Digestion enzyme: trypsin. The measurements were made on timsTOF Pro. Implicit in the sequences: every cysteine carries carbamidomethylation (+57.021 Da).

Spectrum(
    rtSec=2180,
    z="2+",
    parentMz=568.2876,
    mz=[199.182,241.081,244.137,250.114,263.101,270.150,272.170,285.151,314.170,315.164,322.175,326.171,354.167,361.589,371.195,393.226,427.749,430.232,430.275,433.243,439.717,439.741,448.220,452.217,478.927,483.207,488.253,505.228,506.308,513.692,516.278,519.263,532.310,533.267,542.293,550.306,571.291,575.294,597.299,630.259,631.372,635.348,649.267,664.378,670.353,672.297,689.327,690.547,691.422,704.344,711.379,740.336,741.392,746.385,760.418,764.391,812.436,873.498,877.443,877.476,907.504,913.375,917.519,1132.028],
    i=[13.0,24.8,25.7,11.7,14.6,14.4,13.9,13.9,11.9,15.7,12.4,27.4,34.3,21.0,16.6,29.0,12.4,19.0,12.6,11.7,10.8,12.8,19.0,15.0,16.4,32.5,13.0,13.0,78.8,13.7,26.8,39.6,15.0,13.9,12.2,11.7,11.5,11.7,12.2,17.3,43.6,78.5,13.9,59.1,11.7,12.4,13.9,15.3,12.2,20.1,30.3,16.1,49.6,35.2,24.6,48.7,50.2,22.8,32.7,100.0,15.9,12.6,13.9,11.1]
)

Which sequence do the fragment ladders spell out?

Precursor m/z 568.2876, charge 2+, neutral mass 1134.561 Da.

y series, C-terminal residue first, counted from water plus a proton (19.018):
y? 393.226: +374.208 = a gap, not read here
y? 506.308: +113.082 = L/I
y? 635.348: +129.040 = E
y? 764.391: +129.043 = E
y? 877.476: +113.085 = L/I
Last y ion to whole peptide (MH+): 258.09 = maybe E + E

What the steps support is <258.09>LEEL<374.208>; they leave the rest open. Mass does not tell L from I, so L stands for either.

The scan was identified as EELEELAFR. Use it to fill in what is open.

Gap 258.09 -> EE (258.085)
Gap 374.208 -> AFR (374.207)
Whole peptide: calculated 1134.556 Da, measured 1134.561.

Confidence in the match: 99%
Fragment annotation: 241.081 = b2-H2O | 314.170 = int. ELA | 354.167 = b3-H2O | 393.226 = y3 | 430.232 = y7-H2O^2 | 483.207 = b4-H2O | 506.308 = y4 | 630.259 = b5 | 635.348 = y5 | 746.385 = y6-H2O | 764.391 = y6 | 877.476 = y7